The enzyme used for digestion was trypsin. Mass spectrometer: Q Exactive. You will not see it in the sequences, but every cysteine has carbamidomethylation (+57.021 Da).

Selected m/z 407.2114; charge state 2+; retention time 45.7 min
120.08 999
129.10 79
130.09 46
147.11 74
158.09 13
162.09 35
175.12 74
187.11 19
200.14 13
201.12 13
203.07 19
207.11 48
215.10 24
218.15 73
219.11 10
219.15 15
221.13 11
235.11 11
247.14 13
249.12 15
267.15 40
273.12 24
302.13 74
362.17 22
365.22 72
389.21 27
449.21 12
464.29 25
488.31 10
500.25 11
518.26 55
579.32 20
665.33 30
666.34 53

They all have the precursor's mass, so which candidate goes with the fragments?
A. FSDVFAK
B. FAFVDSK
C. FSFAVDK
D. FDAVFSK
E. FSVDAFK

A, sequence FSDVFAK. How many b and y ions does each candidate match? 8 for A, 3 for B, 4 for C, 2 for D and 6 for E.

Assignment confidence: 99%
Marked peaks: 147.11 [y1 +K], 218.15 [y2 +A], 365.22 [y3 +F], 464.29 [y4 +V], 579.32 [y5 +D], 666.34 [y6 +S], 235.11 [b2 +FS], 449.21 [b4 +DV], 129.10 [y1-H2O], 130.09 [y1-NH3], 200.14 [y2-H2O], 201.12 [y2-NH3], 207.11 [a2], 187.11 [int. DV-CO], 203.07 [int. SD], 215.10 [int. DV], 219.11 [int. FA], 219.15 [int. VF-CO], 247.14 [int. VF], 302.13 [int. SDV], 362.17 [int. DVF], 120.08 [imm. F]